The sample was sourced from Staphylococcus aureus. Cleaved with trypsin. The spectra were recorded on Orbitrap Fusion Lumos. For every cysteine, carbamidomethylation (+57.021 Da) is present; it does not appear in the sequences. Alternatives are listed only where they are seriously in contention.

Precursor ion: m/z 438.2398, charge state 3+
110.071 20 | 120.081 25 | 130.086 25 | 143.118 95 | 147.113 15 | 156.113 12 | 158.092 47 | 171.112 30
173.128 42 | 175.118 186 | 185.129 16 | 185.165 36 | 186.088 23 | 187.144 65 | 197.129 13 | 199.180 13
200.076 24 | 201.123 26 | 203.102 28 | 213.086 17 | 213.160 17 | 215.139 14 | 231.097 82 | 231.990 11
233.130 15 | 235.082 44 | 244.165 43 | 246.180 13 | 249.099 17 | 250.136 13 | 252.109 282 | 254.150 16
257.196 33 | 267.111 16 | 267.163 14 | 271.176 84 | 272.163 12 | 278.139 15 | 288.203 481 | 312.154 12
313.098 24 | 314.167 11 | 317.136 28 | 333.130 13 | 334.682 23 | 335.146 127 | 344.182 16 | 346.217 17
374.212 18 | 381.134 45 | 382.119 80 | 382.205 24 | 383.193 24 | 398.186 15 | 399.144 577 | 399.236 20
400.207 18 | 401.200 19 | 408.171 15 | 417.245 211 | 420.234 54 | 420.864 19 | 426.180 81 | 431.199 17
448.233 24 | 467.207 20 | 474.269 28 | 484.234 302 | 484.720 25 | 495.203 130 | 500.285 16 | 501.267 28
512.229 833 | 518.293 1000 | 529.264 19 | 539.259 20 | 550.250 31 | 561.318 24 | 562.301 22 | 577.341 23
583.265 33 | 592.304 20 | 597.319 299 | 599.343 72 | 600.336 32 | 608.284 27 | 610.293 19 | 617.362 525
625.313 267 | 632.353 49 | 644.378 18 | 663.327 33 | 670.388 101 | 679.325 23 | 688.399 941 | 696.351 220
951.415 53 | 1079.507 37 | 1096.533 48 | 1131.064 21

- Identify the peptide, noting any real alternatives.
  #1 NHM(+15.99)LIAVTELR 0.99

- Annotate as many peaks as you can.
  110.071: imm. H
143.118: int. AV-CO
158.092: y1-NH3
171.112: int. AV
173.128: int. VT-CO
175.118: y1
185.129: int. IA
200.076: b3^2
201.123: int. VT
203.102: int. TE-CO
213.086: int. TE-H2O
231.097: int. TE
235.082: b2-NH3
252.109: b2
254.150: int. AVT-H2O
271.176: y2-NH3
272.163: int. AVT
288.203: y2
335.146: b3-CH4SO
344.182: int. TEL
374.212: int. M(+15.99)LI
381.134: b3-H2O
382.119: b3-NH3
398.186: int. HM(+15.99)L
399.144: b3
399.236: y3-H2O
401.200: int. AVTE
417.245: y3
448.233: b4-CH4SO
484.234: a4
495.203: b4-NH3
500.285: y4-H2O
501.267: y4-NH3
512.229: b4
518.293: y4
561.318: b5-CH4SO
597.319: a5
600.336: y5-NH3
608.284: b5-NH3
617.362: y5
625.313: b5
632.353: b6-CH4SO
670.388: y6-H2O
679.325: b6-NH3
688.399: y6
696.351: b6